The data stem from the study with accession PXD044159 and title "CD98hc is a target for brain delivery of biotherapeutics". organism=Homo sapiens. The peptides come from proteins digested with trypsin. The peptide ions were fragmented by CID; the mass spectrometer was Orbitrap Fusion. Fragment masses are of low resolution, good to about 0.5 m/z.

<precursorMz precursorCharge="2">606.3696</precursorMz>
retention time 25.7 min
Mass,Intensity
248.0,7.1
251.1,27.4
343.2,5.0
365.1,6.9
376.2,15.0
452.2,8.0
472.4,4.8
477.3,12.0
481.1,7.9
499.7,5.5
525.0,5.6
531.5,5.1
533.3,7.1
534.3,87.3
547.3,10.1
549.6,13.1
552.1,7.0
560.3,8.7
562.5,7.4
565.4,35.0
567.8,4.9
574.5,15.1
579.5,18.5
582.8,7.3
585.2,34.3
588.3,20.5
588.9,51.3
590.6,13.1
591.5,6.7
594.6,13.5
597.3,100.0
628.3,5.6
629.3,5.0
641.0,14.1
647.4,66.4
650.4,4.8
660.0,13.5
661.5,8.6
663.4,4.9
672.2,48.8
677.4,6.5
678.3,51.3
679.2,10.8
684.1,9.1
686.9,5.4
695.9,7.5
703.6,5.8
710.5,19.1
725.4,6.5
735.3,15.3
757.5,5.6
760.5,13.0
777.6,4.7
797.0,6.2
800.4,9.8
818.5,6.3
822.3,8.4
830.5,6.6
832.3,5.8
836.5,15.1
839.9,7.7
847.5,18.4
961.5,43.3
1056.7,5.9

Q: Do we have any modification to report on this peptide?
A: Yes. To be listed: a TMT 6/10/11-plex tag on K9.

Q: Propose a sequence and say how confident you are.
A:
  LHNSLIGTK(tmt): firm, 99%

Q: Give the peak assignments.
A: {"y1": 376.2, "y2": 477.3, "y3": 534.3, "y4": 647.4, "y5": 760.5, "y6": 847.5, "y7": 961.5, "b2": 251.1, "b3": 365.1, "b4": 452.2, "b5": 565.4, "b6": 678.3, "b7": 735.3, "b8": 836.5, "y6-NH3": 830.5, "b5-H2O": 547.3, "b8-H2O": 818.5, "a6": 650.4, "precursor-H2O²⁺": 597.3, "b6 isotope": 679.2}

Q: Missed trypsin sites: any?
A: None were missed.

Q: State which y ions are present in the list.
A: y1, y2, y3, y4, y5, y6 and y7.

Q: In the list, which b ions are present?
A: b2, b3, b4, b5, b6, b7 and b8.

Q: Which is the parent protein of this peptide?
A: Vigilin (HDLBP, Q00341), residues 664 to 672.